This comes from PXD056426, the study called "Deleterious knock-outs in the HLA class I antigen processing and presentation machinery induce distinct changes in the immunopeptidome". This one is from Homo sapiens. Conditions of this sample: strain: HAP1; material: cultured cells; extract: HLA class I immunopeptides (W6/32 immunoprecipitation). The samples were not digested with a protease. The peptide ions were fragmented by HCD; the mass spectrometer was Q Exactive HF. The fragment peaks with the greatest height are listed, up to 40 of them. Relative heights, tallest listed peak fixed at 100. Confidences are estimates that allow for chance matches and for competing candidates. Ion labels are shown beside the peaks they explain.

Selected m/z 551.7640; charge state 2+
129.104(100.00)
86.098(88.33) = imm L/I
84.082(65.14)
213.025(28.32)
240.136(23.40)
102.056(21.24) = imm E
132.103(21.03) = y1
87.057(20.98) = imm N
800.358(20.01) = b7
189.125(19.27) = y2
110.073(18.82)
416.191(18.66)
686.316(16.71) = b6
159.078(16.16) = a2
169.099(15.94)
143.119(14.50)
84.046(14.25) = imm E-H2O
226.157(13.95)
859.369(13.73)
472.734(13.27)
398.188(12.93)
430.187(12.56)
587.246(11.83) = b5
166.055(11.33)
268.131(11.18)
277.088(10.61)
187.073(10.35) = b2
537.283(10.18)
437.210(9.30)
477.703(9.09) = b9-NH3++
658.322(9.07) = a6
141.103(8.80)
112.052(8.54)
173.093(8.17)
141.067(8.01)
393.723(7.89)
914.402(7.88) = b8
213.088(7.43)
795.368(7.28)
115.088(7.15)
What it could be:
1. GEDREVNNGL (confident, 99%)
Molecular formula: C43H71N15O19; Calculated mass: 1101.5051 Da; Error: +7.6 ppm; Intensity explained: 38%; Bonds covered: 6 of 9; Organism: Homo sapiens; Measured neutral mass: 1101.513 Da; Stretches of unproven order: G1-E2, D3-E5